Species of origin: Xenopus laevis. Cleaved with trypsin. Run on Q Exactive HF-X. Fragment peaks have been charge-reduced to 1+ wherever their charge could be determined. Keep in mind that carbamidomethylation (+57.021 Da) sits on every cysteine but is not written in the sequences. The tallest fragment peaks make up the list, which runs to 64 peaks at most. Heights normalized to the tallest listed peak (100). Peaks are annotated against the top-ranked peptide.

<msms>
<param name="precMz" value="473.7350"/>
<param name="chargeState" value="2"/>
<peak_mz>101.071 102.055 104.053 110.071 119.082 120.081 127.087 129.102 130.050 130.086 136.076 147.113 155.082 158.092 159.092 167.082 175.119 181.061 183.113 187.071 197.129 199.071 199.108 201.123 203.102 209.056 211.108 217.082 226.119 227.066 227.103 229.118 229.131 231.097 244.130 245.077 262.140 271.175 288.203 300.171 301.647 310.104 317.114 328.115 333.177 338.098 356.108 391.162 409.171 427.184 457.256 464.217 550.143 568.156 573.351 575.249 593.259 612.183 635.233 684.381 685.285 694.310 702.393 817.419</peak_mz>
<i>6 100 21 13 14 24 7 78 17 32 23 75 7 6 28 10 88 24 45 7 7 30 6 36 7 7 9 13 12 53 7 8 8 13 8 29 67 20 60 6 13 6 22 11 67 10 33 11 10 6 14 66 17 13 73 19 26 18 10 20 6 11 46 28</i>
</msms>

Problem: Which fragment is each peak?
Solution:
m/z 102.055: a1
m/z 158.092: y1-NH3
m/z 159.092: imm W
m/z 175.119: y1
m/z 217.082: a2
m/z 227.066: b2-H2O
m/z 245.077: b2
m/z 271.175: y2-NH3
m/z 288.203: y2
m/z 356.108: b3-H2O
m/z 457.256: y3-NH3
m/z 573.351: y4
m/z 684.381: y5-H2O
m/z 702.393: y5
m/z 817.419: y6

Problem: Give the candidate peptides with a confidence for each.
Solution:
1. EDEVWLR (very high)

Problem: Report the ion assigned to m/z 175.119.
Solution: m/z 175.119 is assigned as y1, that is, the last residue (R), charge 1+.

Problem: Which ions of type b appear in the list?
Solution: b2.

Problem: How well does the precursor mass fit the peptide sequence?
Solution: By calculation the m/z is 473.7351, which means an error of -0.2 ppm.